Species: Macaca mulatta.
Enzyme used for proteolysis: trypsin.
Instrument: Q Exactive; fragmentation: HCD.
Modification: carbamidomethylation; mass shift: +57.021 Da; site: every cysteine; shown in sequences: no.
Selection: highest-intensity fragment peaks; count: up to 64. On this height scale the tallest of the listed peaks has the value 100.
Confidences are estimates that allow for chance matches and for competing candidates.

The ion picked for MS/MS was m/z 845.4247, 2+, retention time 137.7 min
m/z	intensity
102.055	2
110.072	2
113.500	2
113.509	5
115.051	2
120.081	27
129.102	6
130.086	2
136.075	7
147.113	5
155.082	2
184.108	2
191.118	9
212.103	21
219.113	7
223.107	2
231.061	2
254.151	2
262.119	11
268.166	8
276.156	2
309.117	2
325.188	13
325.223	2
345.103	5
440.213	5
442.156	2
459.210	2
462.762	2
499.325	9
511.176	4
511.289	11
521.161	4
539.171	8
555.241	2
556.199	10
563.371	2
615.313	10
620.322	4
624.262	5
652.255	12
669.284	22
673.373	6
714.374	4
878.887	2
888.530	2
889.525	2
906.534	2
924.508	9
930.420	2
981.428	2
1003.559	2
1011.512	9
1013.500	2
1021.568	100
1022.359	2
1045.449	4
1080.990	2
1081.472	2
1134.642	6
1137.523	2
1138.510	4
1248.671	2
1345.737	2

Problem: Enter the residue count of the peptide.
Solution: 15 residues.

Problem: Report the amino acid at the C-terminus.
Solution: Residue: aspartate (D).

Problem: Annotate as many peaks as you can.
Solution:
- 459.21: y4
- 615.31: y5
- 714.37: y6
- 924.51: y8
- 462.76: y8^2
- 1021.57: y9
- 511.29: y9^2
- 1134.64: y10
- 1248.67: y11
- 1345.74: y12
- 673.37: y12^2
- 231.06: b2
- 345.10: b3
- 442.16: b4
- 556.20: b5
- 669.28: b6
- 1003.56: y9-H2O
- 539.17: b5-NH3
- 652.26: b6-NH3
- 184.11: int NP-CO
- 212.10: int NP
- 325.19: int PNL
- 102.06: immonium E

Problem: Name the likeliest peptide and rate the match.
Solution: DDNPNLPPLVRPEVD (confidence 0.99)